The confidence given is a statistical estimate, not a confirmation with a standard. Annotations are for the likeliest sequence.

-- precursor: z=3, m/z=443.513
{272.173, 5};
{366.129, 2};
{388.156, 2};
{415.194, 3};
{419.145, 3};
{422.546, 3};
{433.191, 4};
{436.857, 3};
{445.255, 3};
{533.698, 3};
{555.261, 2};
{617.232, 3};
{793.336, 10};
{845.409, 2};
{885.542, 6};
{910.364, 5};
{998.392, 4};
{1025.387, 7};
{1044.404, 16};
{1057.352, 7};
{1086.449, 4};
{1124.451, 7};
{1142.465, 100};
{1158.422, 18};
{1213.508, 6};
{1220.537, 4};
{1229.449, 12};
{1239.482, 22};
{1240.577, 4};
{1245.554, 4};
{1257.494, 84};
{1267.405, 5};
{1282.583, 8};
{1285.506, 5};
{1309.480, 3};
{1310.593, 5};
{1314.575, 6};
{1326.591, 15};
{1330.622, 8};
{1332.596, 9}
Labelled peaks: no ion series assigned
Putative peptide: unassigned
Measured neutral mass: 1327.517 Da

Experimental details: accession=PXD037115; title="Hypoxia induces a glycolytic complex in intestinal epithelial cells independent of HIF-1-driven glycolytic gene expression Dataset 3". Source organism: Homo sapiens. The study asks how hypoxia promotes glycolysis beyond HIF-1-driven transcription of glycolytic enzymes. Rate-limiting glycolytic enzymes were immunoprecipitated from Caco-2 intestinal epithelial cells kept in normoxia or hypoxia (1% O2), and their interactomes were analysed by mass spectrometry. Experimental condition: strain: Caco-2; material: cells. Digestion enzyme: trypsin. Recorded on Q Exactive. Multiply charged fragments may be listed at their singly charged m/z, since the data were charge-deconvoluted.